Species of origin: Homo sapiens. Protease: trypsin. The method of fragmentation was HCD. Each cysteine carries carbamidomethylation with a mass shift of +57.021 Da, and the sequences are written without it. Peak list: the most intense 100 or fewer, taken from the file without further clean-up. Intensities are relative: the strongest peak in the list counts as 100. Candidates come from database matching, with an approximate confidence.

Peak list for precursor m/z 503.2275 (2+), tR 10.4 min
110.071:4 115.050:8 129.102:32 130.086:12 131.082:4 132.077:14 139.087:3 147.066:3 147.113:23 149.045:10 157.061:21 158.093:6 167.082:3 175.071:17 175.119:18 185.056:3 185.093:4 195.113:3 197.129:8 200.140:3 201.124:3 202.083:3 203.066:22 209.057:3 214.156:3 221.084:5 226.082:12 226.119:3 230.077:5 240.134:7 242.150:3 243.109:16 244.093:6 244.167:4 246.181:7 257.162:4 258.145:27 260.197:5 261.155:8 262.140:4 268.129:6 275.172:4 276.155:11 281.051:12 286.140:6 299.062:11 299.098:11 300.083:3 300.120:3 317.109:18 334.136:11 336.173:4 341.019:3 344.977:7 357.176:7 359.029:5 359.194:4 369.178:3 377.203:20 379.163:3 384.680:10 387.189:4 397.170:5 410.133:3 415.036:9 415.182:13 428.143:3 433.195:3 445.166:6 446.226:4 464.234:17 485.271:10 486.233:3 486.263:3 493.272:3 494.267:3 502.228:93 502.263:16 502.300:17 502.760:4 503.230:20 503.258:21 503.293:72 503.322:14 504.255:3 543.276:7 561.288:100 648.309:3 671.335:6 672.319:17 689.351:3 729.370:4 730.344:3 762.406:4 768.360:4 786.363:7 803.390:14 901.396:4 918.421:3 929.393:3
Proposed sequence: SDNQPSTEK, probability 99%
PTMs: none; Chemical formula: C39H64N12O19; Theoretical neutral mass: 1004.4411 Da; Matched intensity: 46%; Backbone bonds with an ion: 8 of 8; From protein: Nesprin-2 (SYNE2, Q8WXH0); Residues: 1073-1081; Neutral mass: 1004.440 Da
Peak assignments: {"147.113": "y1 +K", "276.155": "y2 +E", "377.203": "y3 +T", "464.234": "y4 +S", "561.288": "y5 +P", "689.351": "y6 +Q", "803.390": "y7 +N", "918.421": "y8 +D", "203.066": "b2 +SD", "317.109": "b3 +N", "445.166": "b4 +Q", "129.102": "y1-H2O", "130.086": "y1-NH3", "258.145": "y2-H2O", "359.194": "y3-H2O", "446.226": "y4-H2O", "543.276": "y5-H2O", "671.335": "y6-H2O", "672.319": "y6-NH3", "336.173": "y6-H2O^2", "786.363": "y7-NH3", "901.396": "y8-NH3", "185.056": "b2-H2O", "299.098": "b3-H2O", "300.083": "b3-NH3", "428.143": "b4-NH3", "175.071": "a2", "503.230": "precursor^2", "167.082": "PS-H2O internal", "185.093": "PS internal", "202.083": "DN-CO internal", "226.119": "QP internal", "230.077": "DN internal", "243.109": "NQ internal", "268.129": "PST-H2O internal", "286.140": "PST internal", "415.182": "PSTE internal"}